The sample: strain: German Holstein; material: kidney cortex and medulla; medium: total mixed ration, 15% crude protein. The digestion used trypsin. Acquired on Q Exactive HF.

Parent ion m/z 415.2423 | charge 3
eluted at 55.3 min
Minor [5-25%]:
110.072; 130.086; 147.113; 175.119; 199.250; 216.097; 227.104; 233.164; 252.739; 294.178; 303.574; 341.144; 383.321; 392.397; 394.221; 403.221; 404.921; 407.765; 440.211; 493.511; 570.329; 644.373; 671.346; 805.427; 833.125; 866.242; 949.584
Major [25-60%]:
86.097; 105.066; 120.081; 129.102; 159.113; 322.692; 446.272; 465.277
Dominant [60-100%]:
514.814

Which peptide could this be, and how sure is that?
SQVDRLVALSR
Match probability: 99%

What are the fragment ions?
{"y1": 175.12, "y4": 446.27, "y7++": 407.77, "y8++": 465.28, "y9++": 514.81, "b2": 216.10, "y10-NH3++": 570.33, "immonium L/I": 86.10}

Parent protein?
Isochorismatase domain-containing protein 2 (ISOC2, Q32KX0), residues 139 to 149.